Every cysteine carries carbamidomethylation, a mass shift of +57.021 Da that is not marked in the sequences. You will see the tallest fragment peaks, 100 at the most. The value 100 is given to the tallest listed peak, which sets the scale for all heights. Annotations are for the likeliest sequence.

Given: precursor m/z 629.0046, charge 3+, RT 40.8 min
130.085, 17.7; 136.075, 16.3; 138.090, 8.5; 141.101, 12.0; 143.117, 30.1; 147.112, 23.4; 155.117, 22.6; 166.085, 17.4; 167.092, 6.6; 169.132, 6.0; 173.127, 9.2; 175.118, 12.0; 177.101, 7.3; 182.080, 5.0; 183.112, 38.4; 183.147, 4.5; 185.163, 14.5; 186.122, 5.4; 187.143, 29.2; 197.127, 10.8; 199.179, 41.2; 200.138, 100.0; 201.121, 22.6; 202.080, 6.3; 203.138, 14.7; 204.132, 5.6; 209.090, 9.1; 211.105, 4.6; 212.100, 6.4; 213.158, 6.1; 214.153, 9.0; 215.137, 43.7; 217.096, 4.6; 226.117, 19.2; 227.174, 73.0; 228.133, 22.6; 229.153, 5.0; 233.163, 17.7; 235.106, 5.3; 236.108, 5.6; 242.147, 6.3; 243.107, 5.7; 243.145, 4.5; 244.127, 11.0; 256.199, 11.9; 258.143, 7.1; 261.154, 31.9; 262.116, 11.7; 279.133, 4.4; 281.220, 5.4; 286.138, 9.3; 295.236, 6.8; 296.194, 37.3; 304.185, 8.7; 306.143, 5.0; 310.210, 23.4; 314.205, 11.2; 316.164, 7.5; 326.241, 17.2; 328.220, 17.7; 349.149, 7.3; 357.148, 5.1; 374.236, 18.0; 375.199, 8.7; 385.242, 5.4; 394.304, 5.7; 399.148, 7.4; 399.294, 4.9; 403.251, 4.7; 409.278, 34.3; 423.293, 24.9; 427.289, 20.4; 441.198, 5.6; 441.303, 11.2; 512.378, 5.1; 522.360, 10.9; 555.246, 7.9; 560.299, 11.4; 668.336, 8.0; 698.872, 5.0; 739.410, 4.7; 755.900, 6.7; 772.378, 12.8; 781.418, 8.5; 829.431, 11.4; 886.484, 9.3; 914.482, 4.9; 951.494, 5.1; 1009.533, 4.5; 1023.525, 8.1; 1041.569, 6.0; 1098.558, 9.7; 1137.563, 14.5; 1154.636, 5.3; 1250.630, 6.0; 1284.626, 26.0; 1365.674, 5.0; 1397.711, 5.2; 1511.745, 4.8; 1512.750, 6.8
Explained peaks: 200.138 -> a2 | 261.154 -> y2 | 147.112 -> y1 | 228.133 -> b2 | 374.236 -> y3 | 130.085 -> y1-17 | 772.378 -> y7 | 829.431 -> y14^2 | 560.299 -> y5 | 244.127 -> y2-17 | 375.199 -> b3 | 399.148 -> internal PDAD | 1512.750 -> b13 isotope | 755.900 -> y13^2 | 1041.569 -> y9 | 1154.636 -> y10 | 357.148 -> internal NNQ | 698.872 -> b12^2 | 1511.745 -> b13 | 211.105 -> b2-17 | 243.145 -> y2-18
Interpretation: NLFNNQLLRPDADLNK, almost certain, 99%
Mass error: +3.5 ppm | Neutral mass: 1883.992 Da | Order not shown by the fragments: N1-L2, N4-Q6, L8-R9, P10-D11

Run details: Digest: trypsin. Precursors were fragmented using HCD.